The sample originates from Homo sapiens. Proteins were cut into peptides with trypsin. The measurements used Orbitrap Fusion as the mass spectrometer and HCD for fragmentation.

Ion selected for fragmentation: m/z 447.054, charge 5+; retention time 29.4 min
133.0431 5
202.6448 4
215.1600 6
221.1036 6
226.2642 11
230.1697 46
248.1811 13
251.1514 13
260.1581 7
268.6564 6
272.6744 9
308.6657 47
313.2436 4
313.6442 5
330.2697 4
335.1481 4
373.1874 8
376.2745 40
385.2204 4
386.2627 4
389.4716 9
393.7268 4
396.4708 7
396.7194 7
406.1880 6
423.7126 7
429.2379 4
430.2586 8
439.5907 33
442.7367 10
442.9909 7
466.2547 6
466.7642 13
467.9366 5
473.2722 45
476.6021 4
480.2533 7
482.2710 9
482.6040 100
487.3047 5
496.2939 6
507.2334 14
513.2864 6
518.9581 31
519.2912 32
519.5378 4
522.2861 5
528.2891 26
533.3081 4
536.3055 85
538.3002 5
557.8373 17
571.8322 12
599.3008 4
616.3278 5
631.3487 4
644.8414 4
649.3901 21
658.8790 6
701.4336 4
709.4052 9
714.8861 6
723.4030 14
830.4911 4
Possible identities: {"[TMT6plex]-RDDETIK[TMT6plex]EHLC[Carbamidomethyl]K[TMT6plex]": "99%"}
Theoretical neutral mass: 2230.2348 Da
Matched intensity: 57%
Bonds covered: 10 of 11
Precursor neutral mass: 2230.234 Da
Order not shown by the fragments: R1-D2
Explained peaks: 133.04 [C(cam) immonium], 230.17 [cleaved tag], 251.15 [b2++], 268.66 [y2++], 308.67 [b3++], 373.19 [b4++], 376.27 [y1], 393.73 [y4++], 423.71 [b5++], 439.59 [b7+++], 480.25 [b6++], 482.60 [b8+++], 487.30 [int K[TMT6plex]E], 496.29 [y8+++], 528.29 [b9+++], 536.31 [y2], 599.30 [b3-NH3], 616.33 [b3], 649.39 [y3], 658.88 [b7++], 701.43 [int ETIK[TMT6plex]], 714.89 [b8-NH3++], 723.40 [b8++]